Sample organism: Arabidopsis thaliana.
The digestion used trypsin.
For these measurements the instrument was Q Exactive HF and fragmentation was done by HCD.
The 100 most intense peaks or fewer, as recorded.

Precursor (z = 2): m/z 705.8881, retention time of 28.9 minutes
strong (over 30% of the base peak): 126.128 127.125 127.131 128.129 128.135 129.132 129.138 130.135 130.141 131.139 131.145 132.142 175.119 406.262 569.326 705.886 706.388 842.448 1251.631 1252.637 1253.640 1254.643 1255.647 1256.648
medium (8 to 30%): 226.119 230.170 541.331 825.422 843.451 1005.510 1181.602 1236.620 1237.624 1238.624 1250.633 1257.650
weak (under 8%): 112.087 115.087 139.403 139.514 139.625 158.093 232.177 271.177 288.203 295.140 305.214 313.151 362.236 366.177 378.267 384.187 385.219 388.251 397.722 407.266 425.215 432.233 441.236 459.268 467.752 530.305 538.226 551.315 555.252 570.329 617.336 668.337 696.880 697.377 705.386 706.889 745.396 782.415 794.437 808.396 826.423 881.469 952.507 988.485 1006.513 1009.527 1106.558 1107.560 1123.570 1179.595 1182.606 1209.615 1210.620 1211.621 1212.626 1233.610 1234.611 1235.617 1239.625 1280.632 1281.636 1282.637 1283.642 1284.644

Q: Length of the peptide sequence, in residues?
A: 10 residues.

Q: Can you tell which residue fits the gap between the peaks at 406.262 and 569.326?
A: The gap comes to 163.064. The residue that fits is tyrosine (Y), residue mass 163.063.

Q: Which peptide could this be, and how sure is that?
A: (tmtpro)-TYPQSAGNIR (0.99)

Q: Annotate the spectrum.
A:
- 112.087: imm R-NH3
- 126.128: reporter ion
- 127.125: reporter ion
- 127.131: reporter ion
- 128.129: reporter ion
- 128.135: reporter ion
- 129.132: reporter ion
- 129.138: reporter ion
- 130.135: reporter ion
- 130.141: reporter ion
- 131.139: reporter ion
- 131.145: reporter ion
- 132.142: reporter ion
- 158.093: y1-NH3
- 175.119: y1
- 271.177: y2-NH3
- 288.203: y2
- 295.140: internal PQS-H2O
- 305.214: intact tag
- 313.151: internal PQS
- 378.267: a1
- 384.187: internal PQSA
- 385.219: y3-NH3
- 406.262: b1
- 407.266: b1+i
- 459.268: y4
- 530.305: y5
- 541.331: a2
- 551.315: b2-H2O
- 555.252: internal PQSAGN
- 569.326: b2
- 570.329: b2+i
- 617.336: y6
- 696.880: p-H2O^2
- 697.377: p-H2O^2+i
- 705.886: p^2
- 706.388: p^2+i
- 706.889: p^2+2i
- 745.396: y7
- 794.437: b4
- 825.422: y8-NH3
- 826.423: y8-NH3+i
- 842.448: y8
- 843.451: y8+i
- 881.469: b5
- 952.507: b6
- 988.485: y9-NH3
- 1005.510: y9
- 1006.513: y9+i
- 1009.527: b7
- 1123.570: b8

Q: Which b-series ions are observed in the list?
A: b1, b2, b4, b5, b6, b7 and b8.

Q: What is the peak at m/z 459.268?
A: The signal at m/z 459.268 is annotated y4: the last 4 residues (GNIR), charge 1+.

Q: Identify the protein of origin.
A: Eukaryotic translation initiation factor 5A-2 (ELF5A-2, Q93VP3), residues 18 to 27; the same sequence is also encoded elsewhere (other genes: 1).

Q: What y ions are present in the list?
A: y1, y2, y4, y5, y6, y7, y8 and y9.